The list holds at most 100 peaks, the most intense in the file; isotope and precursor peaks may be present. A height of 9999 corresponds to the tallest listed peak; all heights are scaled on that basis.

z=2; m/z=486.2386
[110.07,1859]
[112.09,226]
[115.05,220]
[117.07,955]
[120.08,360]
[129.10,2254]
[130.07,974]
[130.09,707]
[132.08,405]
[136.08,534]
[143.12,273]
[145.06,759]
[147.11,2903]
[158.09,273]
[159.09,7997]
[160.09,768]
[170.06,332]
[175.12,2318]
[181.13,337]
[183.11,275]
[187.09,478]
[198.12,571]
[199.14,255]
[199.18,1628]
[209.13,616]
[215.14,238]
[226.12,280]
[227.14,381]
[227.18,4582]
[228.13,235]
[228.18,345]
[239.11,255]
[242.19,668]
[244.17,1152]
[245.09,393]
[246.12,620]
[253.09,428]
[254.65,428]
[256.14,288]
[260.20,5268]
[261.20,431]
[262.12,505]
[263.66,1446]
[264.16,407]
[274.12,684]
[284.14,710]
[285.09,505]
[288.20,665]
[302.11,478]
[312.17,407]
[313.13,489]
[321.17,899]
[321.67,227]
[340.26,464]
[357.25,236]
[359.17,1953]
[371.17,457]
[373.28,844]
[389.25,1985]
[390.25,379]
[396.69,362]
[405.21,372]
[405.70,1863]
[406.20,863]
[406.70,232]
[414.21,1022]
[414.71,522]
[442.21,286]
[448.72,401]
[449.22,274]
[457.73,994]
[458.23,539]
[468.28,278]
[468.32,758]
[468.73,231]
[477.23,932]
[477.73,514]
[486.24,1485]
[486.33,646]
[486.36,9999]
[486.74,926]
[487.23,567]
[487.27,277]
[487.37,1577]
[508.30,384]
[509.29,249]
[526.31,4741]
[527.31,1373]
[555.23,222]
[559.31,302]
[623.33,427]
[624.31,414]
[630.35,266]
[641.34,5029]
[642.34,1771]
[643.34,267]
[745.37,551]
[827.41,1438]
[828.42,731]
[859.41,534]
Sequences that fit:
* GSWDHTLR, probability 99%
Modified residues: none | Precursor mass error: +0.6 ppm | Matched intensity: 52% | Bond coverage: 7 of 7 | Precursor neutral mass: 970.463 Da | Peptide ends: one end was not made by the enzyme | Stretches of unproven order: none
Ions assigned:
imm(H): 110.07
imm(R-NH3): 112.09
a2: 117.07
b2: 145.06
y1-NH3: 158.09
imm(W): 159.09
imm(W) iso1: 160.09
y1: 175.12
internal-TL: 215.14
internal-HT: 239.11
internal-SW-CO: 246.12
internal-DH: 253.09
y4-H2O(2+): 254.65
y4(2+): 263.66
y4(2+) iso1: 264.16
internal-SW: 274.12
y2: 288.20
internal-WD: 302.11
y5-H2O(2+): 312.17
b3-H2O: 313.13
y5(2+): 321.17
y5(2+) iso1: 321.67
y3: 389.25
y3 iso1: 390.25
y6-H2O(2+): 405.21
y6-NH3(2+): 405.70
y6-NH3(2+) iso1: 406.20
y6-NH3(2+) iso2: 406.70
y6(2+): 414.21
y6(2+) iso1: 414.71
y7-H2O(2+): 448.72
y7-H2O(2+) iso1: 449.22
y7(2+): 457.73
y7(2+) iso1: 458.23
prec-H2O(2+): 477.23
prec-H2O(2+) iso1: 477.73
prec(2+): 486.24
prec(2+) iso1: 486.74
y4-H2O: 508.30
y4-NH3: 509.29
y4: 526.31
y4 iso1: 527.31
y5-H2O: 623.33
y5-NH3: 624.31
y5: 641.34
y5 iso1: 642.34
y5 iso2: 643.34
y6: 827.41
y6 iso1: 828.42

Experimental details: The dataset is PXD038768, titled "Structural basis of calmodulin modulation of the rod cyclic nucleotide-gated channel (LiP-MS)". Species sampled: Bos taurus. Experimental condition: material: rod outer segment membranes. The protease here was trypsin. For these measurements the instrument was Orbitrap Exploris 480 and fragmentation was done by HCD.